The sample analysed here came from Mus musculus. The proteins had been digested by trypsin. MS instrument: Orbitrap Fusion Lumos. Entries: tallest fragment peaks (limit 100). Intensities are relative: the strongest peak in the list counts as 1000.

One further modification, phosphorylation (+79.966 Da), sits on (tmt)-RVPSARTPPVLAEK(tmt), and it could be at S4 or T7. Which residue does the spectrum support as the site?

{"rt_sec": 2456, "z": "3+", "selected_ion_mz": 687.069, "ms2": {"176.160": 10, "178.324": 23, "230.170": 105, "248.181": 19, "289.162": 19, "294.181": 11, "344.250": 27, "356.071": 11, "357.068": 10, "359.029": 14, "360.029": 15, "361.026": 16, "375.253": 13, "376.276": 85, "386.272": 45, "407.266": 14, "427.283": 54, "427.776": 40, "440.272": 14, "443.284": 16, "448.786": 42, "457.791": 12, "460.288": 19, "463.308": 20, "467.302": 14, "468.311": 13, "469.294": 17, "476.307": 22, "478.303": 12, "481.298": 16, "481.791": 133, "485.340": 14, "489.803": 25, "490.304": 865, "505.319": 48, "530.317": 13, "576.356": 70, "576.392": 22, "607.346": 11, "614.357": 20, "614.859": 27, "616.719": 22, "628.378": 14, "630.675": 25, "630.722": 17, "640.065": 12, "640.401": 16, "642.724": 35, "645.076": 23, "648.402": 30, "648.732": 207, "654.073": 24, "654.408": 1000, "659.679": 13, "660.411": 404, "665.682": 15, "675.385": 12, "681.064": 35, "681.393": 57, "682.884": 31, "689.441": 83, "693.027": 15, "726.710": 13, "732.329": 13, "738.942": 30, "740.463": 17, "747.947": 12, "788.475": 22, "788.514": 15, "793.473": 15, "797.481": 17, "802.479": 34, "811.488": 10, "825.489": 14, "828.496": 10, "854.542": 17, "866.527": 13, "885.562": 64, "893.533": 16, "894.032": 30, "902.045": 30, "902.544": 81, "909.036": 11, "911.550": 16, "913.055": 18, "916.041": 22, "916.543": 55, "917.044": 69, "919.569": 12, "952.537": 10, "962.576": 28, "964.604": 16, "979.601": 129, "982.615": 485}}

So it is T7: (tmt)-RVPSART(ph)PPVLAEK(tmt). It is T7, and not S4, that fits b6++ at 448.786 and b5 at 740.463.

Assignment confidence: 99%
Peaks accounted for: 230.170 [whole tag]; 294.181 [int. PPV]; 376.276 [y1]; 386.272 [b1]; 407.266 [int. PPVL]; 440.272 [b6-NH3++]; 443.284 [y6++]; 448.786 [b6++]; 468.311 [b2-NH3]; 478.303 [int. PPVLA]; 485.340 [b2]; 490.304 [b7-H3PO4++]; 505.319 [y2]; 576.356 [y3]; 607.346 [int. PPVLAE]; 654.408 [precursor-H3PO4+++]; 681.064 [precursor-H2O+++]; 681.393 [precursor-NH3+++]; 689.441 [y4]; 738.942 [y12-H3PO4++]; 740.463 [b5]; 788.475 [y13-H3PO4++]; 788.514 [y5]; 793.473 [b13-H3PO4++]; 885.562 [y6]; 964.604 [y7-H2O]; 979.601 [b7-H3PO4]; 982.615 [y7]